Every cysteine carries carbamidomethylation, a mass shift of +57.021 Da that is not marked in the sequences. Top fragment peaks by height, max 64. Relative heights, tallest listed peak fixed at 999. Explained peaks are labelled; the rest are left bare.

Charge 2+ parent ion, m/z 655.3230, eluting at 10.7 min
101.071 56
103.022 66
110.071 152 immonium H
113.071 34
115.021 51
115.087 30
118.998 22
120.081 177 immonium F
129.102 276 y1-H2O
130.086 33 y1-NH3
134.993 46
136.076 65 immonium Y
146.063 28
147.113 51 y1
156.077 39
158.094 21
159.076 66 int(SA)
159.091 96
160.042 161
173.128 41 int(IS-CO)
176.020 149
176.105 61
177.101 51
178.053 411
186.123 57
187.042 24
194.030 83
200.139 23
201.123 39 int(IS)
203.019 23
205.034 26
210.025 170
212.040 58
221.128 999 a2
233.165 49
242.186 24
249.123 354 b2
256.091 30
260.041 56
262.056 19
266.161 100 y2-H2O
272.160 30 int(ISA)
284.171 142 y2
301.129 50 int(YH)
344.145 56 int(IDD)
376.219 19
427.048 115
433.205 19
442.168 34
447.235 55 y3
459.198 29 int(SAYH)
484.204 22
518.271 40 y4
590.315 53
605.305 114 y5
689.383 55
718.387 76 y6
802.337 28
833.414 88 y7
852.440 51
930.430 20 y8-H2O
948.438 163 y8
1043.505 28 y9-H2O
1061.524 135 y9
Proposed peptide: TFIDDISAYHK
P(correct): 0.99
Alternatives: none
Mods: none | Elemental formula: C60H88N14O19 | Precursor mass error: -2.7 ppm | Share of listed intensity explained: 59% | Bonds covered: 9 of 10 | Protein match: Protein-arginine deiminase type-2 (PADI2, Q9Y2J8) | Organism: Homo sapiens | Precursor neutral mass: 1308.631 Da

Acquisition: Derived from Homo sapiens. The experiment used HCD for fragmentation.